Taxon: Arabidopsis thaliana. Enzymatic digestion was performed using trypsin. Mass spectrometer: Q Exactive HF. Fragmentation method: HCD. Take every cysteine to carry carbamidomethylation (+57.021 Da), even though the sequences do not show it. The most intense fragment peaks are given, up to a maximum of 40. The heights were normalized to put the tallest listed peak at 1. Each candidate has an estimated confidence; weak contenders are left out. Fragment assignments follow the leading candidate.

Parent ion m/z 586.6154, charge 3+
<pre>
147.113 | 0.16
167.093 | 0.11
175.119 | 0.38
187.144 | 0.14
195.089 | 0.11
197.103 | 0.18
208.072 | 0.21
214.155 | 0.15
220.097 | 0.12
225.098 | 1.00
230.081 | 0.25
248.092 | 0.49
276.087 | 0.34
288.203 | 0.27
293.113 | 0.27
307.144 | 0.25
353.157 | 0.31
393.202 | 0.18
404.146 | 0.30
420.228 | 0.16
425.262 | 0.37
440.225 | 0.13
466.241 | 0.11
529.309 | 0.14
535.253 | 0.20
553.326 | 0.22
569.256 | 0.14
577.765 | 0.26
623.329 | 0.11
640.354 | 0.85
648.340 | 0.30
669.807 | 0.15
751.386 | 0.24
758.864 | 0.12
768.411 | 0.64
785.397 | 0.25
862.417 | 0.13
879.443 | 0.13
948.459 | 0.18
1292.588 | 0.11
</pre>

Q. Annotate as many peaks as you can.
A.
ion	m/z
y1+	147.113
y2+	307.144
y3+	420.228
y4+	535.253
y5+	648.340
y6+	785.397
y6++	393.202
y7+	948.459
y10+	1292.588
b2+	225.098
b3+	353.157
b4+	466.241
b11++	669.807
y12-NH3++	758.864
a2+	197.103

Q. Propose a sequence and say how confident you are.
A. SHQINTEYHLDLCK [confident]

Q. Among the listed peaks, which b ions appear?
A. b2, b3, b4 and b11.